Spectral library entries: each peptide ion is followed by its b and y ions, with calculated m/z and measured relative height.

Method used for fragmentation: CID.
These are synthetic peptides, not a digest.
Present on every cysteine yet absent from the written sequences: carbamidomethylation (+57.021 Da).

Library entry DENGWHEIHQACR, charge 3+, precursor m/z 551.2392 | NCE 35
- 704.320 | 100 y11++;
- 647.299 | 57 y10++;
- 525.749 | 41 y8++;
- 534.245 | 40 y4;
- 392.698 | 30 y6++;
- 406.187 | 15 y3;
- 245.077 | 14 b2;
- 336.156 | 13 y5++;
- 618.788 | 12 y9++;
- 868.322 | 11 b7;
- 739.279 | 11 b6;
- 739.299 | 11 b12++;
- 457.219 | 9 y7++;
- 671.304 | 9 y5;
- 416.141 | 8 b4;
- 623.765 | 7 b10++;
- 784.388 | 6 y6;
- 659.284 | 6 b11++;
- 981.406 | 5 b8;
- 913.431 | 4 y7;
- 175.119 | 3 y1;
- 359.120 | 3 b3;
- 335.150 | 3 y2;
- 602.221 | 3 b5;
- 559.736 | 2 b9++;
- 1050.490 | 2 y8;
- 1118.465 | 1 b9;
- 370.143 | 1 b6++;
- 491.207 | 1 b8++;
- 434.665 | 1 b7++

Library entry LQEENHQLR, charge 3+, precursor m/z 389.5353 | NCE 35
- 463.228 | 100 y7++;
- 527.257 | 30 y8++;
- 242.150 | 25 b2;
- 334.185 | 7 y5++;
- 416.262 | 4 y3;
- 398.707 | 3 y6++;
- 376.172 | 3 b6++;
- 288.203 | 2 y2;
- 277.164 | 2 y4++;
- 371.193 | 2 b3;
- 500.235 | 1 b4;
- 440.201 | 1 b7++;
- 175.119 | 1 y1;
- 553.320 | 1 y4;
- 667.363 | 1 y5;
- 751.337 | 1 b6;
- 614.278 | 1 b5;
- 796.406 | 1 y6;
- 496.743 | 1 b8++;
- 879.396 | 1 b7

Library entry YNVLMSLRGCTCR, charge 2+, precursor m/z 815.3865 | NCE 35
- 653.249 | 100 y5;
- 278.114 | 63 b2;
- 977.524 | 55 b8;
- 377.182 | 45 b3;
- 1455.654 | 26 b12;
- 676.833 | 18 y11++;
- 1194.576 | 17 b10;
- 627.299 | 15 y10++;
- 1295.624 | 14 b11;
- 490.266 | 11 b4;
- 596.228 | 9 y4;
- 436.197 | 9 y3;
- 733.855 | 9 y12++;
- 621.307 | 8 b5;
- 505.237 | 8 y8++;
- 570.757 | 7 y9++;
- 1009.467 | 6 y8;
- 1034.545 | 6 b9;
- 335.150 | 5 y2;
- 1140.507 | 4 y9;
- 708.339 | 4 b6;
- 922.435 | 4 y7;
- 597.792 | 3 b10++;
- 1253.591 | 2 y10;
- 648.315 | 2 b11++;
- 728.331 | 1 b12++;
- 821.423 | 1 b7;
- 489.265 | 1 b8++;
- 405.179 | 1 y6++;
- 1352.660 | 1 y11;
- 809.351 | 1 y6

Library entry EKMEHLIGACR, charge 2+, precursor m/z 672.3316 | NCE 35
- 463.208 | 100 y4;
- 607.810 | 81 y10++;
- 576.292 | 79 y5;
- 826.435 | 79 y7;
- 655.287 | 65 b5;
- 689.376 | 63 y6;
- 543.763 | 50 y9++;
- 955.478 | 43 y8;
- 881.455 | 42 b7;
- 1086.518 | 36 y9;
- 768.371 | 34 b6;
- 518.228 | 14 b4;
- 389.185 | 13 b3;
- 585.276 | 12 b10++;
- 258.145 | 12 b2;
- 406.187 | 10 y3;
- 335.150 | 9 y2;
- 413.721 | 7 y7++;
- 1009.514 | 7 b9;
- 1169.544 | 7 b10;
- 938.476 | 6 b8;
- 1214.613 | 4 y10;
- 478.243 | 4 y8++;
- 441.231 | 3 b7++;
- 505.260 | 2 b9++;
- 345.192 | 2 y6++;
- 328.147 | 1 b5++

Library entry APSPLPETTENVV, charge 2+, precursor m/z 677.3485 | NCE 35
- 1137.542 | 100 b11;
- 466.266 | 74 b5;
- 888.431 | 49 y8;
- 692.361 | 16 b7;
- 1023.499 | 15 b10;
- 561.288 | 10 y5;
- 662.336 | 9 y6;
- 793.409 | 9 b8;
- 1236.611 | 8 b12;
- 894.457 | 8 b9;
- 256.129 | 5 b3;
- 460.240 | 2 y4;
- 791.378 | 2 y7;
- 1098.568 | 2 y10;
- 331.198 | 2 y3;
- 217.155 | 2 y2;
- 353.182 | 1 b4;
- 1001.515 | 1 y9

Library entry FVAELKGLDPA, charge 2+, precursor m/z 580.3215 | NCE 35
- 913.499 | 100 y9;
- 535.798 | 79 b10++;
- 973.535 | 75 b9;
- 858.508 | 54 b8;
- 302.135 | 43 y3;
- 247.144 | 41 b2;
- 187.108 | 33 y2;
- 600.335 | 24 y6;
- 713.419 | 23 y7;
- 472.240 | 17 y5;
- 842.462 | 14 y8;
- 487.271 | 13 b9++;
- 688.403 | 12 b6;
- 447.224 | 12 b4;
- 1012.567 | 10 y10;
- 560.308 | 9 b5;
- 318.181 | 7 b3;
- 415.219 | 4 y4;
- 506.787 | 3 y10++;
- 373.216 | 2 b7++;
- 421.735 | 1 y8++

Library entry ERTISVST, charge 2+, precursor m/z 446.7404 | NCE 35
- 686.383 | 100 b6;
- 773.415 | 55 b7;
- 207.098 | 45 y2;
- 387.199 | 30 b3;
- 387.211 | 30 b7++;
- 500.283 | 17 b4;
- 587.315 | 10 b5;
- 393.198 | 9 y4;
- 306.166 | 3 y3;
- 607.330 | 3 y6;
- 286.151 | 3 b2;
- 343.695 | 2 b6++;
- 382.219 | 1 y7++;
- 506.282 | 1 y5;
- 763.431 | 1 y7;
- 294.161 | 1 b5++

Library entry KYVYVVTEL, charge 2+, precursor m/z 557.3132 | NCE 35
- 653.366 | 100 b5;
- 752.434 | 92 b6;
- 461.261 | 83 y4;
- 982.524 | 58 b8;
- 362.192 | 55 y3;
- 853.482 | 36 b7;
- 491.766 | 34 b8++;
- 723.392 | 21 y6;
- 391.234 | 21 b3;
- 261.145 | 15 y2;
- 427.245 | 4 b7++;
- 376.721 | 2 b6++;
- 292.166 | 2 b2;
- 327.186 | 2 b5++;
- 822.461 | 1 y7;
- 985.524 | 1 y8;
- 560.329 | 1 y5

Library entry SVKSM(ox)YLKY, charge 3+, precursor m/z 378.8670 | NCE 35
- 474.747 | 100 y7++;
- 477.260 | 30 b8++;
- 524.281 | 26 y8++;
- 182.081 | 15 y1;
- 187.108 | 11 b2;
- 356.670 | 8 b6++;
- 423.260 | 6 y3;
- 586.324 | 5 y4;
- 367.183 | 5 y5++;
- 275.139 | 4 b5++;
- 310.176 | 4 y2;
- 293.665 | 2 y4++;
- 549.270 | 1 b5;
- 410.699 | 1 y6++;
- 820.391 | 1 y6;
- 712.333 | 1 b6;
- 315.203 | 1 b3;
- 825.417 | 1 b7;
- 212.134 | 1 y3++;
- 158.105 | 1 b3++;
- 402.235 | 1 b4;
- 733.359 | 1 y5

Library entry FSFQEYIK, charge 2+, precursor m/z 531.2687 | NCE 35
- 827.430 | 100 y6;
- 680.361 | 37 y5;
- 414.219 | 34 y6++;
- 914.462 | 34 y7;
- 915.425 | 30 b7;
- 235.108 | 26 b2;
- 552.303 | 20 y4;
- 423.260 | 12 y3;
- 802.341 | 6 b6;
- 510.235 | 5 b4;
- 260.197 | 5 y2;
- 639.277 | 4 b5;
- 457.735 | 2 y7++;
- 382.176 | 1 b3;
- 340.684 | 1 y5++;
- 147.113 | 1 y1

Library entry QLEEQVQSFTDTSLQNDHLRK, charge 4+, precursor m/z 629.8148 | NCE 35
- 831.416 | 100 y14++;
- 714.365 | 63 y12++;
- 895.445 | 36 y15++;
- 787.900 | 35 y13++;
- 663.842 | 24 y11++;
- 597.299 | 20 y15+++;
- 727.362 | 13 b6;
- 606.328 | 10 y10++;
- 554.613 | 9 y14+++;
- 525.602 | 9 y13+++;
- 555.804 | 8 y9++;
- 759.036 | 5 y19+++;
- 855.421 | 4 b7;
- 942.453 | 4 b8;
- 512.288 | 3 y8++;
- 476.579 | 3 y12+++;
- 500.235 | 3 b4;
- 242.150 | 2 b2;
- 371.193 | 2 b3;
- 668.384 | 2 y5;
- 944.979 | 1 y16++;
- 277.182 | 1 y4++;
- 455.746 | 1 y7++;
- 553.357 | 1 y4;
- 1089.521 | 1 b9;
- 782.427 | 1 y6;
- 910.485 | 1 y7;
- 796.731 | 1 y20+++;
- 416.298 | 1 y3;
- 223.466 | 1 y5+++;
- 404.555 | 1 y10+++;
- 1023.569 | 1 y8;
- 304.167 | 1 y7+++;
- 1009.008 | 1 y17++;
- 334.696 | 1 y5++;
- 303.214 | 1 y2;
- 185.124 | 1 y4+++;
- 1110.601 | 1 y9;
- 1211.649 | 1 y10;
- 1073.530 | 1 y18++;
- 1138.051 | 1 y19++

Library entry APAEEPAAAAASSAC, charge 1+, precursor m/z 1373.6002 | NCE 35
- 876.388 | 100 y10;
- 1195.559 | 80 b14;
- 950.458 | 76 b11;
- 879.421 | 72 b10;
- 808.384 | 60 b9;
- 737.346 | 31 b8;
- 1037.490 | 28 b12;
- 666.309 | 22 b7;
- 1124.522 | 16 b13;
- 1205.510 | 11 y13;
- 637.261 | 5 y7;
- 1134.473 | 5 y12;
- 495.187 | 5 y5